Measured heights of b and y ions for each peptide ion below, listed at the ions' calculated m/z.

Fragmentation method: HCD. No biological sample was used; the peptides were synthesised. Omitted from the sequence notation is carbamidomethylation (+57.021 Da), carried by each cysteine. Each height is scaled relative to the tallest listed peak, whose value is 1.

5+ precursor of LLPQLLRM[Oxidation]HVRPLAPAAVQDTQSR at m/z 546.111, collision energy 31
[175.119, 0.162] y1
[227.175, 0.245] b2
[246.132, 0.028] y4(2+)
[262.151, 0.188] y2
[367.675, 0.061] y6(2+)
[390.210, 0.217] y3
[417.209, 0.043] y7(2+)
[491.257, 0.520] y4
[552.336, 0.052] b14(3+)
[606.284, 1.000] y5
[608.366, 0.173] b16(3+)
[609.363, 0.059] b10(2+)
[632.045, 0.059] b17(3+)
[734.343, 0.703] y6
[828.001, 0.137] b14(2+)
[833.411, 0.078] y7
[904.448, 0.036] y8
[912.045, 0.271] b16(2+)
[947.564, 0.274] b17(2+)

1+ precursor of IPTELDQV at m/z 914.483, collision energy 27
[211.144, 0.134] b2
[246.145, 0.092] y2
[312.192, 0.098] b3
[361.172, 0.066] y3
[441.234, 1.000] b4
[474.256, 0.059] y4
[554.318, 0.499] b5
[603.298, 0.088] y5
[669.345, 0.917] b6
[704.346, 0.041] y6
[797.404, 0.510] b7
[801.399, 0.687] y7

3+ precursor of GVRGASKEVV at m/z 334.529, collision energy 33
[118.086, 1.000] y1
[157.097, 0.141] b2
[217.155, 0.077] y2
[281.166, 0.041] y5(2+)
[313.198, 0.377] b3
[328.696, 0.051] b7(2+)
[370.220, 0.205] b4
[393.217, 0.697] b8(2+)
[441.257, 0.365] b5
[442.751, 0.096] b9(2+)
[474.292, 0.029] y4
[528.289, 0.782] b6
[561.324, 0.031] y5
[656.384, 0.798] b7
[785.426, 0.319] b8

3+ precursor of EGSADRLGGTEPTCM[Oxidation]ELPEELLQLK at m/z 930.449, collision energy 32
[147.113, 0.074] y1
[187.071, 0.023] b2
[260.197, 0.118] y2
[388.255, 0.090] y3
[485.284, 0.168] y8(2+)
[501.340, 0.121] y4
[614.424, 0.104] y5
[616.269, 0.058] b6
[716.312, 0.037] b14(2+)
[729.353, 0.064] b7
[743.466, 0.055] y6
[786.374, 0.083] b8
[843.396, 0.047] b9
[858.931, 0.084] y14(2+)
[872.509, 0.048] y7
[944.443, 0.109] b10
[969.562, 1.000] y8
[1073.486, 0.675] b11
[1082.646, 0.159] y9
[1211.688, 0.076] y10
[1271.586, 0.096] b13
[1431.617, 0.047] b14

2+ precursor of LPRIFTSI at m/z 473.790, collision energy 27
[132.102, 0.720] y1
[211.144, 0.028] b2
[219.134, 0.928] y2
[314.202, 0.044] b5(2+)
[320.182, 0.082] y3
[364.726, 0.071] b6(2+)
[367.245, 0.089] b3
[408.242, 0.106] b7(2+)
[417.248, 0.137] y7(2+)
[467.250, 0.010] y4
[480.329, 0.099] b4
[580.334, 0.009] y5
[627.398, 0.465] b5
[728.445, 0.806] b6
[736.435, 0.139] y6
[815.477, 1.000] b7
[833.488, 0.589] y7

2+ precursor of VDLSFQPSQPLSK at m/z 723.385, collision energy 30
[147.113, 0.123] y1
[215.103, 0.183] b2
[234.145, 0.098] y2
[328.187, 0.117] b3
[347.229, 0.026] y3
[415.219, 0.099] b4
[444.282, 0.440] y4
[616.338, 0.024] y11(2+)
[659.372, 0.075] y6
[690.346, 0.054] b6
[756.425, 1.000] y7
[874.430, 0.030] b8
[884.484, 0.109] y8
[1031.552, 0.138] y9
[1118.584, 0.172] y10

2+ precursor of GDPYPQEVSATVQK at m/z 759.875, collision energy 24
[147.113, 0.018] y1
[173.056, 0.008] b2
[270.108, 0.259] b3
[275.171, 0.029] y2
[374.240, 0.019] y3
[433.172, 0.216] b4
[475.287, 0.028] y4
[495.267, 0.005] y9(2+)
[530.225, 0.022] b5
[543.793, 1.000] y10(2+)
[546.325, 0.021] y5
[625.325, 0.040] y11(2+)
[633.357, 0.087] y6
[658.283, 0.018] b6
[673.851, 0.745] y12(2+)
[731.365, 0.015] y13(2+)
[732.425, 0.066] y7
[787.326, 0.021] b7
[861.468, 0.066] y8
[886.394, 0.031] b8
[973.426, 0.007] b9
[989.526, 0.036] y9
[1044.463, 0.005] b10
[1086.579, 0.855] y10
[1145.511, 0.005] b11
[1244.579, 0.007] b12
[1249.642, 0.035] y11
[1346.695, 0.009] y12
[1372.638, 0.006] b13

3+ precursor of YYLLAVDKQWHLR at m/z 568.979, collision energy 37
[175.119, 0.485] y1
[213.135, 0.008] y3(2+)
[288.203, 0.341] y2
[327.134, 1.000] b2
[370.204, 0.014] y5(2+)
[425.262, 0.506] y3
[434.251, 0.364] y6(2+)
[440.218, 0.144] b3
[491.764, 0.370] y7(2+)
[541.299, 0.389] y8(2+)
[576.817, 0.778] y9(2+)
[611.341, 0.895] y4
[624.339, 0.048] b5
[633.359, 0.537] y10(2+)
[689.901, 0.260] y11(2+)
[739.400, 0.758] y5
[771.433, 0.073] y12(2+)
[867.495, 0.608] y6
[982.522, 0.868] y7
[1081.590, 0.338] y8
[1152.627, 0.469] y9
[1265.711, 0.086] y10